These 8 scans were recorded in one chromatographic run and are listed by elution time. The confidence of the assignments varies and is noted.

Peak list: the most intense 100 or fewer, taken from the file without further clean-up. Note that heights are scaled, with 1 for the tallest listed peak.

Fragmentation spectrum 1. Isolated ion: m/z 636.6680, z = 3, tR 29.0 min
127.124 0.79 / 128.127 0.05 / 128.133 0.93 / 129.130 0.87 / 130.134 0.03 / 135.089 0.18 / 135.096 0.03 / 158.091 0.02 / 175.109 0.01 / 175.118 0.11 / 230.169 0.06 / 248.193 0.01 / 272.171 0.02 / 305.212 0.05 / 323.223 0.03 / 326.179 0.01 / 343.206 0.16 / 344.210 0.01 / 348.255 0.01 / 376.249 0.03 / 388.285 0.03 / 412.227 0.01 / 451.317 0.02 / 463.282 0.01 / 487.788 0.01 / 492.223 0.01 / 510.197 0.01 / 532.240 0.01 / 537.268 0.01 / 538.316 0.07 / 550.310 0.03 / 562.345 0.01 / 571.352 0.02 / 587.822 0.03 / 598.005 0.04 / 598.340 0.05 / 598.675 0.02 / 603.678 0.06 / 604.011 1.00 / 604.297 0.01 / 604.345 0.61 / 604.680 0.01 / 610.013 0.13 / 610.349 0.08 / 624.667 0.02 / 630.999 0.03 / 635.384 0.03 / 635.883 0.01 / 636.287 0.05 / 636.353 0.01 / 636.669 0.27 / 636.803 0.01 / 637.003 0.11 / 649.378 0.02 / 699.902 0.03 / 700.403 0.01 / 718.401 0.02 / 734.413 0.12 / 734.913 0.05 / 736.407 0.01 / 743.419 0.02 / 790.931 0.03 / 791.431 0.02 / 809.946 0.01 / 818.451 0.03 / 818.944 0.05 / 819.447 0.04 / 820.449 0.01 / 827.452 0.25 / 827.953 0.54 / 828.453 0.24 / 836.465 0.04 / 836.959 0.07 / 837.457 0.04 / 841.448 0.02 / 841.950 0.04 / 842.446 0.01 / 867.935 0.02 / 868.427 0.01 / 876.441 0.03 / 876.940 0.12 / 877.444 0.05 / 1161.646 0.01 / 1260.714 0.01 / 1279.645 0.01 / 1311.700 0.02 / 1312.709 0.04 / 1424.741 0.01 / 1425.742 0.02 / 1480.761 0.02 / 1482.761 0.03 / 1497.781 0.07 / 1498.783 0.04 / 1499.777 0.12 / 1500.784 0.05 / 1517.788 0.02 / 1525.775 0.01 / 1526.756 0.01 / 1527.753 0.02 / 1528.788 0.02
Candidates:
1. [+304.2071]-ASSVSTK[+304.2071]ES[+79.9663]PAR (secure, 99%)
Precursor mass error: -9.9 ppm
Protein match: Treacle protein (TCOF1, Q13428)
Residues the ladder does not order: T6-E8, P10-A11
Annotation: 127.124 tag reporter, 128.127 tag reporter, 128.133 tag reporter, 129.130 tag reporter, 130.134 tag reporter, 158.091 y1-NH3, 175.118 y1, 305.212 whole tag, 326.179 y3-NH3, 343.206 y3, 344.210 y3 13C, 348.255 a1, 376.249 b1, 412.227 y4-H3PO4, 463.282 b2, 510.197 y4, 550.310 b3, 562.345 int. K[+304.2071]E, 604.011 precursor-H3PO4 3+, 604.345 precursor-H3PO4 3+ 13C, 604.680 precursor-H3PO4 3+ 13C2, 630.999 precursor-NH3 3+, 636.669 precursor 3+, 637.003 precursor 3+ 13C, 649.378 b4, 699.902 b8 2+, 700.403 b8 2+ 13C, 718.401 b5-H2O, 734.413 b9-H3PO4 2+, 734.913 b9-H3PO4 2+ 13C, 736.407 b5, 818.451 b11-H3PO4 2+, 1161.646 y8-H3PO4, 1260.714 y9-H3PO4

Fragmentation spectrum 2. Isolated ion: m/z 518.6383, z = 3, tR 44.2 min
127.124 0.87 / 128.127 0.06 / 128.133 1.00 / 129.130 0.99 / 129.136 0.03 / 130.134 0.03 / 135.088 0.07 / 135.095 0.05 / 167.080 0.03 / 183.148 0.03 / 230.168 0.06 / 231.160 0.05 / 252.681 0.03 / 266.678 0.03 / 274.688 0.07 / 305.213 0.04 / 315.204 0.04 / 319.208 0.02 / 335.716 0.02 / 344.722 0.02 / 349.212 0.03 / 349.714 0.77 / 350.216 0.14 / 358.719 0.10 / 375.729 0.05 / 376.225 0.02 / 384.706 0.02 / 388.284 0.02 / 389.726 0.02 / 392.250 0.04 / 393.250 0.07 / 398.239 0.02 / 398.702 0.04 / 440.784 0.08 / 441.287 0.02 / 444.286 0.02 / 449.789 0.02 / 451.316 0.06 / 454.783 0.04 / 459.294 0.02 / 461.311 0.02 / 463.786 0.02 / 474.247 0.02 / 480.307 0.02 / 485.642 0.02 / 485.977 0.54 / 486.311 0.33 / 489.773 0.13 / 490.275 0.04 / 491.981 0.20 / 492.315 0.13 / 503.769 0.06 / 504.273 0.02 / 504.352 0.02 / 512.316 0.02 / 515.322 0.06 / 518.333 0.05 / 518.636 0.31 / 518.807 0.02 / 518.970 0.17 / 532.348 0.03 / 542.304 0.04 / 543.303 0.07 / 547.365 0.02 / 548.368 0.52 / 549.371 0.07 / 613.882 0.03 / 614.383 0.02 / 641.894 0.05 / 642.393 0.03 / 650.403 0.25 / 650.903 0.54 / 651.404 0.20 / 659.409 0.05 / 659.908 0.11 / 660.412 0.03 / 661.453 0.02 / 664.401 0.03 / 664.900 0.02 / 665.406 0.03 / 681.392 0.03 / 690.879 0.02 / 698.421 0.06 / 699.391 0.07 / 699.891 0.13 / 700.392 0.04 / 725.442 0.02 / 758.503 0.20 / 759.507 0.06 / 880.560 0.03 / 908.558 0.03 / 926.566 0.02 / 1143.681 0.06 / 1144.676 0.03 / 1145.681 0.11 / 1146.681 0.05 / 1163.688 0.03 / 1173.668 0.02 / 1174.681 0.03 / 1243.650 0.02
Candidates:
1. [+304.2071]-RAPS[+79.9663]PLPK[+304.2071] (secure, 99%)
Precursor mass error: -3.7 ppm
Protein match: Ubiquitin-associated domain-containing protein 1 (UBAC1, Q9BSL1)
Residues the ladder does not order: none
Annotation: 127.124 tag reporter, 128.127 tag reporter, 128.133 tag reporter, 129.130 tag reporter, 129.136 tag reporter, 130.134 tag reporter, 231.160 b1 2+, 266.678 b2 2+, 274.688 y2 2+, 305.213 whole tag, 315.204 b3 2+, 349.714 b4-H3PO4 2+, 350.216 b4-H3PO4 2+ 13C, 398.239 b5-H3PO4 2+, 398.702 b4 2+, 451.316 y1, 454.783 b6-H3PO4 2+, 461.311 b1, 485.977 precursor-H3PO4 3+, 486.311 precursor-H3PO4 3+ 13C, 503.769 b6 2+, 504.273 b6 2+ 13C, 504.352 a2, 515.322 b2-NH3, 518.636 precursor 3+, 518.970 precursor 3+ 13C, 532.348 b2, 548.368 y2, 549.371 y2 13C, 661.453 y3, 698.421 b4-H3PO4, 758.503 y4, 759.507 y4 13C, 908.558 b6-H3PO4

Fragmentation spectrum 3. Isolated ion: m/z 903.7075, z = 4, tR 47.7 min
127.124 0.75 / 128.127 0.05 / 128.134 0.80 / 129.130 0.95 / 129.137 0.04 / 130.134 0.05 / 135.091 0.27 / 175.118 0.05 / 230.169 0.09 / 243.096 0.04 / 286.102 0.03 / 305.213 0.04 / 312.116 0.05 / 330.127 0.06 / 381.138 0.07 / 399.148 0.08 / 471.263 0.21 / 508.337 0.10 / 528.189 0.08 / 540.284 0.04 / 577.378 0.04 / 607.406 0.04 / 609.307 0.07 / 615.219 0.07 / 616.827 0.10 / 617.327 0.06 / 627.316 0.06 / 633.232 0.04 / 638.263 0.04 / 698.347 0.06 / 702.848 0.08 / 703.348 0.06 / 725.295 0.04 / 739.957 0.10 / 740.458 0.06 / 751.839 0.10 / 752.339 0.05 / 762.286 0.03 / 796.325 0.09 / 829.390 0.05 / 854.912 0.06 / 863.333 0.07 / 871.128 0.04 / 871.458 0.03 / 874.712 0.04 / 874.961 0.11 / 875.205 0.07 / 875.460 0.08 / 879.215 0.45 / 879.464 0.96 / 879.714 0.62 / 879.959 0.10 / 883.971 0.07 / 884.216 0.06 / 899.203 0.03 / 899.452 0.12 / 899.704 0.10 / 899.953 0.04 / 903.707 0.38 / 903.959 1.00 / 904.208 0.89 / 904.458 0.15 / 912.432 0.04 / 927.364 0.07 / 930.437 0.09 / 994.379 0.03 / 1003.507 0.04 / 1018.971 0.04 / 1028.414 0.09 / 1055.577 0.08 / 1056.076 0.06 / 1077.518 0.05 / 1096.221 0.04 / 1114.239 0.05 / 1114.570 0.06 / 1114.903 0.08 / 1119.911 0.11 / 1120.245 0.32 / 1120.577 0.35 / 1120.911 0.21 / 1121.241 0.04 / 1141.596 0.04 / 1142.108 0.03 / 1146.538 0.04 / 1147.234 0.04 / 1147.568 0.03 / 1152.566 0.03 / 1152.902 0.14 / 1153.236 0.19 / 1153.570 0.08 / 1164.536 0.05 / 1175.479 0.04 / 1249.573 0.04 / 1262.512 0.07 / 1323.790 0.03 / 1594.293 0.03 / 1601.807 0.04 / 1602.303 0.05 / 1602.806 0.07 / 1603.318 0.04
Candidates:
1. [+304.2071]-STVTGERQS[+79.9663]GDGQESTEPVENK[+304.2071]VGK[+304.2071] (probable, 95%)
Precursor mass error: -8.0 ppm
Protein match: Protein CASC3 (CASC3, O15234)
Residues the ladder does not order: S1-E6, R7-S9, G10-D11, G12-E17, P18-E20, N21-K22, G24-K25
Annotation: 127.124 tag reporter, 128.127 tag reporter, 128.134 tag reporter, 129.130 tag reporter, 129.137 tag reporter, 130.134 tag reporter, 305.213 whole tag, 508.337 y2, 577.378 y5 2+, 607.406 y3, 616.827 b9-H3PO4 2+, 617.327 b9-H3PO4 2+ 13C, 702.848 b11-H3PO4 2+, 703.348 b11-H3PO4 2+ 13C, 739.957 y8 2+, 740.458 y8 2+ 13C, 751.839 b11 2+, 752.339 b11 2+ 13C, 879.215 precursor-H3PO4 4+, 879.464 b6, 899.203 precursor-H2O 4+, 899.452 precursor-NH3 4+, 899.704 precursor-NH3 4+ 13C, 899.953 precursor-NH3 4+ 13C2, 903.707 precursor 4+, 903.959 precursor 4+ 13C, 904.208 precursor 4+ 13C2, 904.458 precursor 4+ 13C3, 1055.577 y14 2+, 1056.076 y14 2+ 13C, 1141.596 y16 2+, 1142.108 y16 2+ 13C

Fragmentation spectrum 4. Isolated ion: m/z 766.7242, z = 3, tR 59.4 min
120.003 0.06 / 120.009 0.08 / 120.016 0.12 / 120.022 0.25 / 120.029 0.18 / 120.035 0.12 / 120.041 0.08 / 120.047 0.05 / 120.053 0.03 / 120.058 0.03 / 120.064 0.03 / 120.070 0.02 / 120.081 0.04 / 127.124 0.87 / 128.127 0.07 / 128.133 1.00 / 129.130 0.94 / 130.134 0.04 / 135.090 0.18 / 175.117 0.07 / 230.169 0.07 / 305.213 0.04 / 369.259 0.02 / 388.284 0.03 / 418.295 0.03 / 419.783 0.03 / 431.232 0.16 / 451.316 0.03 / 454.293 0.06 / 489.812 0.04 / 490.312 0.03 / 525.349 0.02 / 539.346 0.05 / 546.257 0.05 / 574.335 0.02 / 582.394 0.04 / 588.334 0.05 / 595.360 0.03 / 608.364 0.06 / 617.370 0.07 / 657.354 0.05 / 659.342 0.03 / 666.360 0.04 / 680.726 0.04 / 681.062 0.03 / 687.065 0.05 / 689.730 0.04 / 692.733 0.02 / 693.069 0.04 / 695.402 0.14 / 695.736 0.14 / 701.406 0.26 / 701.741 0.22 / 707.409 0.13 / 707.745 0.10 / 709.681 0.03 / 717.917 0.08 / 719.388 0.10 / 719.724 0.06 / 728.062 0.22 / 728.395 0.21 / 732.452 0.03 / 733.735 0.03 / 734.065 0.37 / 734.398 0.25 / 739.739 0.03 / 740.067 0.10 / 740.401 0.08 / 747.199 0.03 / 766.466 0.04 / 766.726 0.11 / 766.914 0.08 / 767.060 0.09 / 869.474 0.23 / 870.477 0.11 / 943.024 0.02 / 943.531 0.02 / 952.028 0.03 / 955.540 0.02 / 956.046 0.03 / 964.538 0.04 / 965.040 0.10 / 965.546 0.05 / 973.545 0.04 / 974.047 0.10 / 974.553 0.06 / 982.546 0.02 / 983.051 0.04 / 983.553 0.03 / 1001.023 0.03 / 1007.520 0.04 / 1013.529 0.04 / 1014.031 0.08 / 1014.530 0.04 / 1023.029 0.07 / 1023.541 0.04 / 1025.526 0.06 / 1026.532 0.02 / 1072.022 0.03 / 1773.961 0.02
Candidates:
1. [+304.2071]-K[+304.2071]TS[+79.9663]AVSS[+79.9663]PLLDQQR (probable, 95%)
Precursor mass error: -7.4 ppm
Protein match: Zinc finger CCCH domain-containing protein 13 (ZC3H13, Q5T200)
Residues the ladder does not order: S3-V5, S6-S7, P8-L9
Annotation: 127.124 tag reporter, 128.127 tag reporter, 128.133 tag reporter, 129.130 tag reporter, 130.134 tag reporter, 175.117 y1, 305.213 whole tag, 369.259 b1 2+, 419.783 b2 2+, 431.232 y3, 454.293 b3-H3PO4 2+, 489.812 b4-H3PO4 2+, 490.312 b4-H3PO4 2+ 13C, 539.346 b5-H3PO4 2+, 546.257 y4, 588.334 b5 2+, 659.342 y5, 666.360 b7-H3PO4 2+, 734.065 precursor-H3PO4 3+, 734.398 precursor-H3PO4 3+ 13C, 766.726 precursor 3+, 767.060 precursor 3+ 13C, 869.474 y7, 870.477 y7 13C, 1013.529 b13-H3PO4 2+, 1014.031 b13-H3PO4 2+ 13C, 1014.530 b13-H3PO4 2+ 13C2, 1025.526 y9-H3PO4, 1026.532 y9-H3PO4 13C

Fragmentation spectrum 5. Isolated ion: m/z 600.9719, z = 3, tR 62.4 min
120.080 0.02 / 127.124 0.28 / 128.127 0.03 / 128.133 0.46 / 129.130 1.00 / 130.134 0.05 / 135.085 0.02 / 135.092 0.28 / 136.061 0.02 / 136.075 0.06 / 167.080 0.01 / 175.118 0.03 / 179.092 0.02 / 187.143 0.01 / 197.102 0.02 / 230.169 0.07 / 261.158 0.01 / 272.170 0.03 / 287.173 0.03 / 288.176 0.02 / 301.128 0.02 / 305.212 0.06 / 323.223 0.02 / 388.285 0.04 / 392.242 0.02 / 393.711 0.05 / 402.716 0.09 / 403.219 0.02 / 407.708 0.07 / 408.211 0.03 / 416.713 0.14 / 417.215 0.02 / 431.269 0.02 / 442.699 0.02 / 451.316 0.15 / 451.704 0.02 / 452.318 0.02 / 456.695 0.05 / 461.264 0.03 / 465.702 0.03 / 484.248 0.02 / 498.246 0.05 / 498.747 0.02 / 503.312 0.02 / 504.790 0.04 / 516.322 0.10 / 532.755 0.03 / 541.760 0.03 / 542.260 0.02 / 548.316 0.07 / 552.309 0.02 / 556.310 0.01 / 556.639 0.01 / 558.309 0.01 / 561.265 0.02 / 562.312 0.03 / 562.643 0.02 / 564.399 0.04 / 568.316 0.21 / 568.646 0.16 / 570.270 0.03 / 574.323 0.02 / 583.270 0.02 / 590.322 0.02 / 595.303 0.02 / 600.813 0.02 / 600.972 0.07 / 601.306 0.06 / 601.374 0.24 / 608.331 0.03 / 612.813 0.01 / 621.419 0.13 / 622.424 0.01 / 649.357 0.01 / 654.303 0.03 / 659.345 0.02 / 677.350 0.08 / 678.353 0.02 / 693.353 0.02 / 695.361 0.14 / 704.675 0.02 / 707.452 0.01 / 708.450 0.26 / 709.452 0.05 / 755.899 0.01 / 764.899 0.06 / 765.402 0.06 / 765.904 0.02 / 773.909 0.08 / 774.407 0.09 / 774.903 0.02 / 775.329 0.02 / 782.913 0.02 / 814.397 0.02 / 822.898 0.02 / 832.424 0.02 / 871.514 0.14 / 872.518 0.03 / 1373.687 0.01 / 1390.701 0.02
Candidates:
1. [+304.2071]-SS[+79.9663]FSHYSGLK[+304.2071] (probable, 90%)
2. [+304.2071]-S[+79.9663]SFSHYSGLK[+304.2071] (outside chance, 5%)
Precursor mass error: -9.2 ppm
Residues the ladder does not order: S2-S4
Annotation (best match): 120.080 immonium F, 127.124 tag reporter, 128.127 tag reporter, 128.133 tag reporter, 129.130 tag reporter, 130.134 tag reporter, 136.075 immonium Y, 301.128 int. HY, 305.212 whole tag, 392.242 b1, 416.713 b5-H3PO4 2+, 417.215 b5-H3PO4 2+ 13C, 451.316 y1, 452.318 y1 13C, 456.695 b5-H2O 2+, 461.264 b2-H3PO4, 465.702 b5 2+, 498.246 b6-H3PO4 2+, 498.747 b6-H3PO4 2+ 13C, 504.790 y6 2+, 541.760 b7-H3PO4 2+, 542.260 b7-H3PO4 2+ 13C, 564.399 y2, 568.316 precursor-H3PO4 3+, 568.646 precursor-H3PO4 3+ 13C, 570.270 b8-H3PO4 2+, 595.303 precursor-NH3 3+, 600.972 precursor 3+, 601.306 precursor 3+ 13C, 608.331 b3-H3PO4, 621.419 y3, 622.424 y3 13C, 695.361 b4-H3PO4, 708.450 y4, 709.452 y4 13C, 775.329 b4-H2O, 832.424 b5-H3PO4, 871.514 y5, 872.518 y5 13C

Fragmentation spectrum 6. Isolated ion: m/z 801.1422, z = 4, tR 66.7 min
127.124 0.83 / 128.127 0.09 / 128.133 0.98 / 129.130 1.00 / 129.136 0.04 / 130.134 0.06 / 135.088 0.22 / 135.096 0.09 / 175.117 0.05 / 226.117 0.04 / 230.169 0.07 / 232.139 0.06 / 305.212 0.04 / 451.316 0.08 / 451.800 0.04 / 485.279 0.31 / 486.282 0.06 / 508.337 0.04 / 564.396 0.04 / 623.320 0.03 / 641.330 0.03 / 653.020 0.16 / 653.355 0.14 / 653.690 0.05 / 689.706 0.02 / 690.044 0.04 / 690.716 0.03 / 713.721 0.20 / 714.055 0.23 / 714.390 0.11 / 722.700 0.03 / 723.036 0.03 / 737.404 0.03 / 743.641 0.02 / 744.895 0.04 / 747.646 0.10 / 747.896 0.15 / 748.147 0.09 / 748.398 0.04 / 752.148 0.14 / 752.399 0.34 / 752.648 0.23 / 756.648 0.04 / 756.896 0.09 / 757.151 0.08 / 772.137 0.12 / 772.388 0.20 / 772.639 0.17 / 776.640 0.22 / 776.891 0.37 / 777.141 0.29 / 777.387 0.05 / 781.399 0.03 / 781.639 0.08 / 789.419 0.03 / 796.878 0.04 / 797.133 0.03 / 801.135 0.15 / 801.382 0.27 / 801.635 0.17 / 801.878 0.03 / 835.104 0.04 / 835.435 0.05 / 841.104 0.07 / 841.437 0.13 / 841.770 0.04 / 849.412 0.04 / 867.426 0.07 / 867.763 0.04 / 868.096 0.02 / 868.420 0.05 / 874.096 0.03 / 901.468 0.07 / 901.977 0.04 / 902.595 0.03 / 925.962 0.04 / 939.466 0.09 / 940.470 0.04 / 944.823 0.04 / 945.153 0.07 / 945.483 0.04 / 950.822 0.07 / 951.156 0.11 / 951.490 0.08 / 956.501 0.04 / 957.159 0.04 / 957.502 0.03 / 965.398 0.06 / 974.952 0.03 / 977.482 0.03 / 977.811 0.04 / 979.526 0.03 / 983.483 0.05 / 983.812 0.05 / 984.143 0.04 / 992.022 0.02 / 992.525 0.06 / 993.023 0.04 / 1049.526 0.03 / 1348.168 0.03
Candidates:
1. [+304.2071]-FGVESDK[+304.2071]RVTNDIS[+79.9663]PESS[+79.9663]PGVGR (favoured, 65%)
2. [+304.2071]-FGVESDK[+304.2071]RVTNDIS[+79.9663]PES[+79.9663]SPGVGR (outside chance, 20%)
Annotation (best match): 127.124 tag reporter, 128.127 tag reporter, 128.133 tag reporter, 129.130 tag reporter, 129.136 tag reporter, 130.134 tag reporter, 175.117 y1, 232.139 y2, 305.212 whole tag, 485.279 y5, 486.282 y5 13C, 641.330 y7-H3PO4, 653.020 b12 3+, 653.355 b12 3+ 13C, 653.690 b12 3+ 13C2, 690.716 b13 3+, 737.404 b4, 776.640 precursor-H3PO4 4+, 776.891 precursor-H3PO4 4+ 13C, 777.141 precursor-H3PO4 4+ 13C2, 777.387 precursor-H3PO4 4+ 13C3, 796.878 precursor-NH3 4+, 797.133 precursor-NH3 4+ 13C, 801.135 precursor 4+, 801.382 precursor 4+ 13C, 801.635 precursor 4+ 13C2, 867.426 y9-H3PO4, 939.466 b6, 940.470 b6 13C, 965.398 y9

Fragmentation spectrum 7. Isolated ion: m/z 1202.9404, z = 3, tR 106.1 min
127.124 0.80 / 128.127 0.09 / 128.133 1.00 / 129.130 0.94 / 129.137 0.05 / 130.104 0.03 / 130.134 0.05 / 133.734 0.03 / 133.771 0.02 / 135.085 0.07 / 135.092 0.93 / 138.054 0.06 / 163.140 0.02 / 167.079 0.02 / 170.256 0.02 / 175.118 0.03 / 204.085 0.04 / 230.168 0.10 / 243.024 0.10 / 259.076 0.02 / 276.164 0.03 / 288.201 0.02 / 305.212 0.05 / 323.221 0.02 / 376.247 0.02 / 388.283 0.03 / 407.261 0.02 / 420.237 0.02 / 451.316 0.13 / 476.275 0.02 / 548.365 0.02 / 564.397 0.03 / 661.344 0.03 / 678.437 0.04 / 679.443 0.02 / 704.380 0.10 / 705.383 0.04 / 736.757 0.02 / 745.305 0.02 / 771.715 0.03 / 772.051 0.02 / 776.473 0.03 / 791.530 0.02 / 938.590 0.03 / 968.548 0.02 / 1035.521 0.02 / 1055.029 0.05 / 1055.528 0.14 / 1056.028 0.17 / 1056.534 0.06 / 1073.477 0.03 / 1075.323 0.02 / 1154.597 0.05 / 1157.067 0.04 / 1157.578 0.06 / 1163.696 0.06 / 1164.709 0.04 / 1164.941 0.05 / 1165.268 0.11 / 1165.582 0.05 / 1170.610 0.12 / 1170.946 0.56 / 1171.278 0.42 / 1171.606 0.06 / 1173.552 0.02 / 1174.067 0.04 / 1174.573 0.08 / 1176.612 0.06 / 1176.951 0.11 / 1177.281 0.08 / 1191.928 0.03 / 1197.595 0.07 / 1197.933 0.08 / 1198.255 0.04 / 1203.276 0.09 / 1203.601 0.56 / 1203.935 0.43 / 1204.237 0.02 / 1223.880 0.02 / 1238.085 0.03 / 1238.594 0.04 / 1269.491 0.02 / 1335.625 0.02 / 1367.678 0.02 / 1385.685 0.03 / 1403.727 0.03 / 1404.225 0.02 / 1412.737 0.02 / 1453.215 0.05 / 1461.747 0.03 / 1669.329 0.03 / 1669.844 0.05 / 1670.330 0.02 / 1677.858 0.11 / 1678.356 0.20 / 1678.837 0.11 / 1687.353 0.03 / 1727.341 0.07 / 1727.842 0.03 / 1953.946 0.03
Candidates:
1. [+304.2071]-GNIDGNVSC[+57.0215]SENLVANTARS[+79.9663]PQFINLK[+304.2071] (uncertain, 60%)
2. [+304.2071]-GNIDGNVS[+79.9663]C[+57.0215]SENLVANTARSPQFINLK[+304.2071] (outside chance, 15%)
3. [+304.2071]-GNIDGNVSC[+57.0215]S[+79.9663]ENLVANTARSPQFINLK[+304.2071] (outside chance, 10%)
4. another sequence or form (outside chance, 15%)
Protein match: PHD finger protein 3 (PHF3, Q92576)
Annotation (best match): 127.124 tag reporter, 128.127 tag reporter, 128.133 tag reporter, 129.130 tag reporter, 129.137 tag reporter, 130.134 tag reporter, 305.212 whole tag, 451.316 y1, 476.275 b2, 564.397 y2, 678.437 y3, 679.443 y3 13C, 704.380 b4, 705.383 b4 13C, 791.530 y4, 938.590 y5, 1163.696 y7, 1164.709 y7 13C, 1173.552 b20-H3PO4 2+

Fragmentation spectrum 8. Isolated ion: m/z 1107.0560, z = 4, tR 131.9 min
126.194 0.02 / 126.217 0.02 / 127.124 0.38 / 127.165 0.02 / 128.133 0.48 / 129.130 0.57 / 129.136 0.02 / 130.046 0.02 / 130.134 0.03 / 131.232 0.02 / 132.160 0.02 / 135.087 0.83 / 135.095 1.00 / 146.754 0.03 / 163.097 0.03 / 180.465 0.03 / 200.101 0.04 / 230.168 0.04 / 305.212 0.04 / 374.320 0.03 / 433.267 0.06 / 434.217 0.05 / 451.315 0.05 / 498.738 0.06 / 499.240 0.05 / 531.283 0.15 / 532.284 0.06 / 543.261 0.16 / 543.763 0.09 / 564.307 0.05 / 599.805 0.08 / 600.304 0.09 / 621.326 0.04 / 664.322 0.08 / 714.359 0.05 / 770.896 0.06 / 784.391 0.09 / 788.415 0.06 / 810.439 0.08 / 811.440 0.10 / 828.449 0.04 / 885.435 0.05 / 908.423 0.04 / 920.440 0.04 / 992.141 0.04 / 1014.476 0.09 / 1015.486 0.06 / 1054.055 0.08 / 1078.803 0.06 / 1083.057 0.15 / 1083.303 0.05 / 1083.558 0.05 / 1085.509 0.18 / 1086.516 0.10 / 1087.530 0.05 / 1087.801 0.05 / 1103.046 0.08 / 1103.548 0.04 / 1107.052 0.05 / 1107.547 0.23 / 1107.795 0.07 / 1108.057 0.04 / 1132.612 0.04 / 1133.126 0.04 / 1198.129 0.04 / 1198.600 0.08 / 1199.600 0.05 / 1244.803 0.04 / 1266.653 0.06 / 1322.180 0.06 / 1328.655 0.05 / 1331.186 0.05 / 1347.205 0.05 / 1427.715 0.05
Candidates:
1. [+304.2071]-QMGYTEAIEVIQAASS[+79.9663]PVK[+304.2071]TTSQAHSLPLS[+79.9663]PASTR (uncertain, 45%)
2. [+304.2071]-QMGYTEAIEVIQAASSPVK[+304.2071]TTSQAHS[+79.9663]LPLS[+79.9663]PASTR (outside chance, 15%)
3. [+304.2071]-QMGYTEAIEVIQAAS[+79.9663]SPVK[+304.2071]TTSQAHSLPLS[+79.9663]PASTR (outside chance, 10%)
4. [+304.2071]-QMGYTEAIEVIQAASSPVK[+304.2071]TTS[+79.9663]QAHSLPLS[+79.9663]PASTR (outside chance, 10%)
5. another sequence or form (outside chance, 20%)
Annotation (best match): 127.124 tag reporter, 128.133 tag reporter, 129.130 tag reporter, 129.136 tag reporter, 130.134 tag reporter, 305.212 whole tag, 433.267 b1, 531.283 y5, 532.284 y5 13C, 564.307 b2, 600.304 y6-H3PO4, 621.326 b3, 784.391 b4, 810.439 y8-H3PO4, 885.435 b5, 908.423 y8, 1014.476 b6, 1015.486 b6 13C, 1085.509 b7, 1086.516 b7 13C, 1132.612 y19-H3PO4 2+, 1198.600 b8, 1199.600 b8 13C

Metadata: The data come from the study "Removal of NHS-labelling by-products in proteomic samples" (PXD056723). Organisms in this study: Homo sapiens and Bos taurus. Conditions of this sample: strain: Expi293; material: cell line tryptic peptides; treatment: pooled quench conditions; extract: phosphopeptide enriched (Zr IMAC); pooled channels: Tris, hydroxylamine, methylamine quench. Enzymatic digestion was performed using trypsin. Tandem mass spectra were obtained on Orbitrap Ascend by means of HCD fragmentation.